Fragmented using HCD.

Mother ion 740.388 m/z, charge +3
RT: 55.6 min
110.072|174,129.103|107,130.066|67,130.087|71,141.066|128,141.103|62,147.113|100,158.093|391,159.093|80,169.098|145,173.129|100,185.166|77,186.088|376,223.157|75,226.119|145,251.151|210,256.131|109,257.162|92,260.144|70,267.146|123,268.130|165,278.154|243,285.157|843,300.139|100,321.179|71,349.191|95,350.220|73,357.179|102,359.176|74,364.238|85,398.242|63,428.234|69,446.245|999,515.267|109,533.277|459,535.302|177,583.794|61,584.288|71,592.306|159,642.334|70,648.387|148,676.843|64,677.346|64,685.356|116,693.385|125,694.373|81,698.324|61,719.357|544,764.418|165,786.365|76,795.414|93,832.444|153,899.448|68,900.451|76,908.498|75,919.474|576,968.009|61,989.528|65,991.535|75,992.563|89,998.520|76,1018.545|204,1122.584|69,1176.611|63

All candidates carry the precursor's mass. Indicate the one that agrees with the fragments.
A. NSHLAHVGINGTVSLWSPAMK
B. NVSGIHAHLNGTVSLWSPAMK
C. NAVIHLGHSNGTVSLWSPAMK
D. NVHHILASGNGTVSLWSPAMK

The answer is C, NAVIHLGHSNGTVSLWSPAMK. The number of matched b and y ions is 11 for A, 11 for B, 17 for C and 11 for D.

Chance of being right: 99%
Ions assigned:
ion	m/z
H immonium	110.07
y1-H2O	129.10
y1-NH3	130.09
internal-PA-CO	141.10
y1	147.11
a2	158.09
W immonium	159.09
internal-PA	169.10
b2	186.09
internal-IH-CO	223.16
internal-IH	251.15
internal-SPA	256.13
a3	257.16
y2-H2O	260.14
y5++	267.15
b3-NH3	268.13
y2	278.15
b3	285.16
internal-PAM	300.14
y3	349.19
internal-VIH	350.22
internal-IHL	364.24
b4	398.24
y4-H2O	428.23
y4	446.25
y5-H2O	515.27
y5	533.28
b5	535.30
b12-H2O++	592.31
b13-NH3++	642.33
b6	648.39
b14-H2O++	685.36
y6	719.36
y7	832.44
y8	919.47
y18++	968.01
y9	1018.55
y11	1176.61